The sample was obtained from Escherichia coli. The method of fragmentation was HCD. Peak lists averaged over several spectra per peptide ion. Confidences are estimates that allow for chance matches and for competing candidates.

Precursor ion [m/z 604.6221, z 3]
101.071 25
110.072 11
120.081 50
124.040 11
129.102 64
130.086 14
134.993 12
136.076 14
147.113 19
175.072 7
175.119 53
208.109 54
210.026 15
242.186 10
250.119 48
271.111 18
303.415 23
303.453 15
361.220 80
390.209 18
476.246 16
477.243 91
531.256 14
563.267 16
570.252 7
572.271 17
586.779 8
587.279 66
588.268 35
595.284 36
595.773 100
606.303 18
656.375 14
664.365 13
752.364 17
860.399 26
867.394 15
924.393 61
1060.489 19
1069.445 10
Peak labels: 101.07 imm Q | 120.08 imm F | 175.07 int SS | 175.12 y1 | 242.19 b2 | 390.21 y3 | 477.24 y4 | 587.28 y5-H2O | 588.27 y5-NH3 | 595.28 b11-H2O++ | 595.77 b11-NH3++ | 656.38 b6 | 752.36 y6 | 867.39 y7 | 1060.49 b10 | 1069.45 y9
Shortlist:
- LKQASQSSDDFQSSQR [99%]
Formula: C73H118N24O30; Calculated mass: 1810.8446 Da; Matched intensity: 49%; Backbone bonds with an ion: 8 of 15